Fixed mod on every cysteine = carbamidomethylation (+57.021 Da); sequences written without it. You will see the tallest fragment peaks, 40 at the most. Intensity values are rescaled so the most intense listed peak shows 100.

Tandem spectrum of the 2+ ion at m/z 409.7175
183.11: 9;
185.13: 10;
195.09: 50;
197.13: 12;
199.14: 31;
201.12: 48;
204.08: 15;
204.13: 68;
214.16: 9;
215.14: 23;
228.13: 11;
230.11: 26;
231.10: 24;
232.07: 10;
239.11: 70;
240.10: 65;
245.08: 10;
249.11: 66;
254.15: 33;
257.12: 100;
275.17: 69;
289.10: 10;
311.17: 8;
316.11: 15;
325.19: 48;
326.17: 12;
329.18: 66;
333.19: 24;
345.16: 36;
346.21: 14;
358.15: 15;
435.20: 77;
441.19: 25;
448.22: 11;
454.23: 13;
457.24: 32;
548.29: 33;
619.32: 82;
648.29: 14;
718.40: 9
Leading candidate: TVQQITE, probability 80%; TVQQLTE, probability 15%
The sequence fits with Ile and with Leu.
Peak identities (top candidate): 183.11 -> b2-H2O; 201.12 -> b2; 231.10 -> y2-H2O; 249.11 -> y2; 311.17 -> b3-H2O; 329.18 -> b3; 457.24 -> b4
Likely co-fragmented peptide: VVALCAGK (2+, m/z 409.23): 199.14 -> b2; 204.13 -> y2; 275.17 -> y3; 435.20 -> y4; 548.29 -> y5; 619.32 -> y6; 718.40 -> y7

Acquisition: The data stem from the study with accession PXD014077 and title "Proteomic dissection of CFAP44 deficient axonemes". organism=Leishmania mexicana MHOM/GT/2001/U1103. Promastigotes extracted with 1% octylglucoside, then 1M NaCl; flagellar skeletons purified by sucrose gradient centrifugation; FASP tryptic digestion; LC-MS/MS on Q Exactive; label-free quantitation (SINQ). Conditions of this sample: strain: MHOM/GT/2001/U1103 Cas9 T7; material: flagellar skeletons (axonemes) of promastigotes; genotype: parental (Cas9 T7); extract: detergent- and salt-insoluble flagellar skeleton fraction. Cleaved with trypsin. The peptide ions were fragmented by HCD; the mass spectrometer was Q Exactive.